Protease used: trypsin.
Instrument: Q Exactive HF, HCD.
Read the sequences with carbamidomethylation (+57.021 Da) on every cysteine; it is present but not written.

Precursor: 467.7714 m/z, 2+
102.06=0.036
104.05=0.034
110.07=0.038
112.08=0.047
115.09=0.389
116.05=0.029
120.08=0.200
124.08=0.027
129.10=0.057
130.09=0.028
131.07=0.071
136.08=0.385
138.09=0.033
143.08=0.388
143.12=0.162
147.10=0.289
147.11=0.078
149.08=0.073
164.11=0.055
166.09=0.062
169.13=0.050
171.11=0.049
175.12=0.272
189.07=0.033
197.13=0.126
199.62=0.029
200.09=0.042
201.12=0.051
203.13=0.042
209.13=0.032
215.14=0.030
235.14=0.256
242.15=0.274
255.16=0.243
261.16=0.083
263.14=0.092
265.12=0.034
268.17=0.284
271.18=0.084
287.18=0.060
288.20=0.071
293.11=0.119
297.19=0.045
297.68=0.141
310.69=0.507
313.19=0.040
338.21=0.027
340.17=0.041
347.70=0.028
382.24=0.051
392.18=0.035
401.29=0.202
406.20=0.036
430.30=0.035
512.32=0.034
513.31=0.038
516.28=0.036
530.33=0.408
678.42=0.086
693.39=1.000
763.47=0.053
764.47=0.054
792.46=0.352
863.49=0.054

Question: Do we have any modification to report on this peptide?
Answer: Negative.

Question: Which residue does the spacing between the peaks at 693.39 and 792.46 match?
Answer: Difference 99.07, in line with valine (V) (residue mass 99.07).

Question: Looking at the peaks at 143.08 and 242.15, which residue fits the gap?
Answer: Gap: 99.07 | Match: valine (V) | Residue mass: 99.07

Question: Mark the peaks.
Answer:
* 102.06 = imm(E)
* 115.09 = a(2)
* 136.08 = imm(Y)
* 143.08 = b(2)
* 143.12 = internal-AV-CO
* 171.11 = internal-AV
* 175.12 = y(1)
* 235.14 = internal-VY-CO
* 242.15 = b(3)
* 263.14 = internal-VY
* 265.12 = internal-YE-CO
* 271.18 = y(2)-NH3
* 288.20 = y(2)
* 293.11 = internal-YE
* 392.18 = internal-VYE
* 401.29 = y(3)
* 406.20 = internal-YEI
* 512.32 = y(4)-H2O
* 513.31 = y(4)-NH3
* 530.33 = y(4)
* 693.39 = y(5)
* 792.46 = y(6)

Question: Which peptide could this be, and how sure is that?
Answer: AAVYEIIR
Est. probability: 0.99
Alternatives: n/a

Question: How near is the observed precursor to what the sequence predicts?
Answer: Calculated m/z: 467.7715; error: -0.1 ppm.

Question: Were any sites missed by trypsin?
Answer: No, none.